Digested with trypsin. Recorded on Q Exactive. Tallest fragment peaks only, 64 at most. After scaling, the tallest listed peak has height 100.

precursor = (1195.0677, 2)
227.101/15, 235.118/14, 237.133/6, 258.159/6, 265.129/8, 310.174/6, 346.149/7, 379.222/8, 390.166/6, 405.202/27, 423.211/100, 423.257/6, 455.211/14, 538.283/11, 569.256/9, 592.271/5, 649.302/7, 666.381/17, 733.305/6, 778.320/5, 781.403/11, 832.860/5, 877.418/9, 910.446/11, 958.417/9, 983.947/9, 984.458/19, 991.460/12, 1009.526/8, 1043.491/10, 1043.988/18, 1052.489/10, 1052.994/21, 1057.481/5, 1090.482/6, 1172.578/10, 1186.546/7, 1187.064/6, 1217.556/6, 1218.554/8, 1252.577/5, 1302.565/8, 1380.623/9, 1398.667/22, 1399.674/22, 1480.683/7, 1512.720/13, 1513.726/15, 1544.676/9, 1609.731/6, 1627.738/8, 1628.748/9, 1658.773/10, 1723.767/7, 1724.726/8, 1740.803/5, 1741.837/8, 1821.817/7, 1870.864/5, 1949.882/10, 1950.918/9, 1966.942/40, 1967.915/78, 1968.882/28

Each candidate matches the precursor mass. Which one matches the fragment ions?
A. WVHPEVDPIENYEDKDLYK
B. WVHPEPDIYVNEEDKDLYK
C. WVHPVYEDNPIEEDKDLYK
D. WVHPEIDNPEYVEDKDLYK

Option D.

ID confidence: 0.99
Peak assignments:
mz,ion
423.211,b3
1966.942,y16
405.202,b3-H2O
1399.674,y11 iso1
1398.667,y11
1052.994,y17++ iso1
1043.988,y17-NH3++
666.381,y5
1513.726,y12 iso1
227.101,int. PE
455.211,int. PEID
235.118,int. HP
1512.720,y12
991.460,b8
781.403,y6
538.283,y4
910.446,y7
1172.578,y9
1052.489,y17++
1043.491,y17-H2O++
983.947,b16++
1380.623,b11
1628.748,y13 iso1
877.418,b7
569.256,int. PEIDN
1009.526,y8
1627.738,y13
1218.554,b10 iso1
649.302,b5
1723.767,b14
1186.546,p-NH3++
258.159,a2
733.305,int. PEYVED
1609.731,y13-H2O
423.257,y3
310.174,y2
390.166,int. PEY
1217.556,b10
237.133,int. VH
1740.803,y14